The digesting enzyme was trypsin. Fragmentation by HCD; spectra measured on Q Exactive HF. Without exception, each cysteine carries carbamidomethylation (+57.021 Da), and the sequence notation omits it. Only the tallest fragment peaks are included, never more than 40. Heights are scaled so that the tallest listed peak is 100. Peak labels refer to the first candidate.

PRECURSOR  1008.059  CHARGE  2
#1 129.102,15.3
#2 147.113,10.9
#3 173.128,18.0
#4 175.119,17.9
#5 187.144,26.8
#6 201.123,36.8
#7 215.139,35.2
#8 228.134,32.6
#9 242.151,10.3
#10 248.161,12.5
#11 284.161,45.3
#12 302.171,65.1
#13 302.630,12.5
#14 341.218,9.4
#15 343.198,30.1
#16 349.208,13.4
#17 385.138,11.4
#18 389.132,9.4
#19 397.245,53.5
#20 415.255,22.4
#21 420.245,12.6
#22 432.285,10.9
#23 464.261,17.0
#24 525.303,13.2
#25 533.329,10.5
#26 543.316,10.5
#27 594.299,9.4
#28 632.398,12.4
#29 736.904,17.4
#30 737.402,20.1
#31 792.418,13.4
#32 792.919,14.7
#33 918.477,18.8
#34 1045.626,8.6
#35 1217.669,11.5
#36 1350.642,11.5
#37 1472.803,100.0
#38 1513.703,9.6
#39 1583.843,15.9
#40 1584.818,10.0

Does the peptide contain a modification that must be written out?
No, nothing to report.

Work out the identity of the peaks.
147.113 y1 +K, 248.161 y2 +T, 349.208 y3 +T, 420.245 y4 +A, 533.329 y5 +L, 632.398 y6 +V, 1045.626 y10, 1217.669 y12 +GD, 1472.803 y15 +PSA, 736.904 y15^2, 201.123 b2 +TV, 302.171 b3 +T, 415.255 b4 +I, 543.316 b5 +Q, 129.102 y1-H2O, 792.418 y16-NH3^2, 284.161 b3-H2O, 397.245 b4-H2O, 525.303 b5-H2O, 173.128 a2, 187.144 internal TI-CO, 215.139 internal TI, 242.151 internal IQ, 343.198 internal TIQ, 737.402 y15^2 iso1, 792.919 y16-NH3^2 iso1

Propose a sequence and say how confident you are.
#1 TVTIQPSAGDDKAVVLATTK | 0.99